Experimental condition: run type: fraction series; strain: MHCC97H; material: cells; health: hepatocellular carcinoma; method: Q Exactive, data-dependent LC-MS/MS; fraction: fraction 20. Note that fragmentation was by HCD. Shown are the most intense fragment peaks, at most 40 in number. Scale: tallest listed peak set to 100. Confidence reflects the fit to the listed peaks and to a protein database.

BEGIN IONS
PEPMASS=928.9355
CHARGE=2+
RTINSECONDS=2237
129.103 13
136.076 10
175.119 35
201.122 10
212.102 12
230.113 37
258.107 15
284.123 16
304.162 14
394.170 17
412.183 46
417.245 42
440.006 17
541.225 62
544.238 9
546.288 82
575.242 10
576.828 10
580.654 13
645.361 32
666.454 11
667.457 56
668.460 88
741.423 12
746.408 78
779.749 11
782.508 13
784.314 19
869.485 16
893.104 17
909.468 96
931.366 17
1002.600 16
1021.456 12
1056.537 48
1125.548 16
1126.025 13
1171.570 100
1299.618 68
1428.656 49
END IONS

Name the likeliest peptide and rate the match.
QATQEQDFYTVELER
Confidence in the match: 0.95
Alternatives: -

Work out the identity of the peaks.
- 175.119: y1 +R
- 304.162: y2 +E
- 417.245: y3 +L
- 546.288: y4 +E
- 645.361: y5 +V
- 746.408: y6 +T
- 909.468: y7 +Y
- 1056.537: y8 +F
- 1171.570: y9 +D
- 1299.618: y10 +Q
- 1428.656: y11 +E
- 284.123: b3-NH3
- 412.183: b4-NH3
- 541.225: b5-NH3
- 784.314: b7-NH3
- 201.122: int(TV)
- 212.102: int(TQ-H2O)
- 230.113: int(TQ)
- 258.107: int(QE)
- 136.076: immonium Y

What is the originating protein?
Membrane-associated guanylate kinase, WW and PDZ domain-containing protein 1 (MAGI1, Q96QZ7), residues 1143 to 1157.

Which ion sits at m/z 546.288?
For m/z 546.288, the assignment is y4: the last 4 residues (ELER), charge 1+.